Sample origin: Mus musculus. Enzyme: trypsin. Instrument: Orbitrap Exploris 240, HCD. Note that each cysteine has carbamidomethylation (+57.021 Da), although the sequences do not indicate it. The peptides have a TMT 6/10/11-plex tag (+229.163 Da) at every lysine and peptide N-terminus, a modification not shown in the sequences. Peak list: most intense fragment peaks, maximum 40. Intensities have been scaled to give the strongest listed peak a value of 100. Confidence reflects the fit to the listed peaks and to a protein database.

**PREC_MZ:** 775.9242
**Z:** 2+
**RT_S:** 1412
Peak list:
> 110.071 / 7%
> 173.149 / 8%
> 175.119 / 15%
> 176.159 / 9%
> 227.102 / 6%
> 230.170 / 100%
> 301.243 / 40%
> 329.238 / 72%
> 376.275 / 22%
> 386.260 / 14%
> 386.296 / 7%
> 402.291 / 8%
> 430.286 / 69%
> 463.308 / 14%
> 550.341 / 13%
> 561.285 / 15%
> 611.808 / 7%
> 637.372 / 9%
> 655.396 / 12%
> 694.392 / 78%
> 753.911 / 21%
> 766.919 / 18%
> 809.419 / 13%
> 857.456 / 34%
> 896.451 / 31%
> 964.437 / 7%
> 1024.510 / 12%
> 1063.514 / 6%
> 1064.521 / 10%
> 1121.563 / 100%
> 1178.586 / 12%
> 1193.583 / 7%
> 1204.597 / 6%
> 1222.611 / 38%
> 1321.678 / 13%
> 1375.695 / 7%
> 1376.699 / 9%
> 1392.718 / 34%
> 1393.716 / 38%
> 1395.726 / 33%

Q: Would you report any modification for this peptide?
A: Nope.

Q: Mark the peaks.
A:
376.275	y1
463.308	y2
550.341	y3
637.372	y4
694.392	y5
809.419	y6
896.451	y7
1024.510	y8
1121.563	y9
561.285	y9 2+
1222.611	y10
611.808	y10 2+
329.238	b1
430.286	b2
655.396	b4
857.456	b6
1204.597	y10-H2O
301.243	a1
402.291	a2
766.919	prec-H2O 2+
230.170	intact tag

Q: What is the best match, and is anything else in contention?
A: VTPQSDGSSSK
Estimated confidence: almost certain, 99%
Not ruled out: n/a